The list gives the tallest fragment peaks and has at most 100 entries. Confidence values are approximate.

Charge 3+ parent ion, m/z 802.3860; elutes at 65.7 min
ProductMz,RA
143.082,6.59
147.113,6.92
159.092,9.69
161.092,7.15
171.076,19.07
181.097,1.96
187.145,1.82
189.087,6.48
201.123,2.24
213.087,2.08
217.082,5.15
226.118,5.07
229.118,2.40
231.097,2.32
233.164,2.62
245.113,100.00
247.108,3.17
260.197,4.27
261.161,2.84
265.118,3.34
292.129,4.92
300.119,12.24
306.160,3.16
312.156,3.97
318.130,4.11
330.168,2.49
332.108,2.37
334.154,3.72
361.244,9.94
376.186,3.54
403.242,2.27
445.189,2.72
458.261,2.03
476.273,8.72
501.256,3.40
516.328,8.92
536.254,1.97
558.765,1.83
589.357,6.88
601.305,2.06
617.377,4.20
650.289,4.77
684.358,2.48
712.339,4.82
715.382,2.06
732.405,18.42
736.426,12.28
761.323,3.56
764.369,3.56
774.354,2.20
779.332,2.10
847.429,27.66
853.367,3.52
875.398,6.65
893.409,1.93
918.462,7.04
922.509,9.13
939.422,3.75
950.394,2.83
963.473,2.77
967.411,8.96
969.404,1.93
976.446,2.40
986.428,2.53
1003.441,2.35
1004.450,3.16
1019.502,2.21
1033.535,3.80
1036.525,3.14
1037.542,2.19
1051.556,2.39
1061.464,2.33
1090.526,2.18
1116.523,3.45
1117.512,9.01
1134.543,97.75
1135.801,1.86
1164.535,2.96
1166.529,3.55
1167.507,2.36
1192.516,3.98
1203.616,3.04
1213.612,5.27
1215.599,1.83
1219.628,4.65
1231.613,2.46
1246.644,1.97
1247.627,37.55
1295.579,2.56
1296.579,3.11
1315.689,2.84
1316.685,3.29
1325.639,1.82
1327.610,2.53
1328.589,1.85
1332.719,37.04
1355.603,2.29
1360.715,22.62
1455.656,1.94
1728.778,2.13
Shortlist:
1. STEYTDRNPQYQWFLDTLK 0.99
Molecular formula: C109H157N27O35
Calculated mass: 2404.1335 Da
Bonds covered: 13 of 18
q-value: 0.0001
Organism: Madurella mycetomatis
Assignments:
147.11 → y1 +K
260.20 → y2 +L
361.24 → y3 +T
476.27 → y4 +D
589.36 → y5 +L
736.43 → y6 +F
922.51 → y7 +W
189.09 → b2 +ST
318.13 → b3 +E
853.37 → b7
967.41 → b8 +N
1192.52 → b10 +PQ
1355.60 → b11 +Y
458.26 → y4-H2O
1033.54 → y8-NH3
171.08 → b2-H2O
300.12 → b3-H2O
950.39 → b8-NH3
161.09 → a2
939.42 → a8
1164.54 → a10
312.16 → int(LDT-H2O)
330.17 → int(LDT)
376.19 → int(FLD)
159.09 → imm(W)

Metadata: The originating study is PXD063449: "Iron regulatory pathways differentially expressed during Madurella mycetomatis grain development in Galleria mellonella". The biological source of the sample is Madurella mycetomatis. Recorded for this sample: strain: MM55; material: mycelia; treatment: iron limitation; time: 7 days; medium: iron-deplete yeast nitrogen base with glucose and glutamine, pH 6.5; extract: SDS lysate, FASP tryptic digest. The proteins were cleaved with trypsin. Setup: Q Exactive, HCD.